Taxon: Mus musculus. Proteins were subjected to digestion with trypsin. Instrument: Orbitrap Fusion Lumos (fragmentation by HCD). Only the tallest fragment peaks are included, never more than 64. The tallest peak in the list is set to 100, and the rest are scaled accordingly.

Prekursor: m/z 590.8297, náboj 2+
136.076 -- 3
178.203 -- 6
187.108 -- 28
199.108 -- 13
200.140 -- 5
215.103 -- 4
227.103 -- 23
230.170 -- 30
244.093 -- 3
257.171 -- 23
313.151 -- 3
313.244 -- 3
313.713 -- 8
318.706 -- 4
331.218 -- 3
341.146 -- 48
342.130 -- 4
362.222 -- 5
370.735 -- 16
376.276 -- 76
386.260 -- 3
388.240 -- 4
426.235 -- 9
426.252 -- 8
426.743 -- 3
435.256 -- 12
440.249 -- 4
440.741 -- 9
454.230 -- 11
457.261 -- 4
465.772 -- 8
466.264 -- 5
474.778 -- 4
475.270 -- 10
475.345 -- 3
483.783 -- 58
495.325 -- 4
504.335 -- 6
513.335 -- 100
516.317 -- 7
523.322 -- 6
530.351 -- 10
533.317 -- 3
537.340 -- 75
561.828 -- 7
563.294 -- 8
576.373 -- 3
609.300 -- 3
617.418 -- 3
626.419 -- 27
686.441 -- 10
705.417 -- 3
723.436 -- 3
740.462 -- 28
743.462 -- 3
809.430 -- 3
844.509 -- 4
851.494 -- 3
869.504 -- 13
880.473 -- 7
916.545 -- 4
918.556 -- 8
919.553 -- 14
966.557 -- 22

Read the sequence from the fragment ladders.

Precursor record: m/z 590.8297 | charge 2+ | neutral mass 1179.645 Da.

y series, read from the C-terminus, beginning at water plus a proton (19.018):
y1 376.276: +357.258 = K(+229.16)
y2 513.335: +137.059 = H
y3 626.419: +113.084 = L/I
y4 740.462: +114.043 = N
y5 869.504: +129.042 = E
y6 966.557: +97.053 = P
From the last y ion to the whole peptide (MH+): 214.10 = a gap, perhaps D + V

That gives [gap 214.10]PENLHK(tmt); these steps do not settle the rest. Any L could be I.

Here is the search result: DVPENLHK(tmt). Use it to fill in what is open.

DV weighs 214.095, for the gap of 214.10.
The whole peptide comes to 1179.645 Da, against 1179.645 measured.

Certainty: 99%
Marked peaks:
a2 187.108
PE-CO internal 199.108
b2 215.103
PE internal 227.103
intact tag 230.170
EN internal 244.093
PEN internal 341.146
y4-NH3²⁺ 362.222
y4²⁺ 370.735
y1 376.276
y5-H2O²⁺ 426.252
y5-NH3²⁺ 426.743
y5²⁺ 435.256
PENL internal 454.230
y6-H2O²⁺ 474.778
y6-NH3²⁺ 475.270
y6²⁺ 483.783
y2-H2O 495.325
y2 513.335
y7²⁺ 533.317
y3 626.419
y4-NH3 723.436
y4 740.462
y5-H2O 851.494
y5 869.504
y6 966.557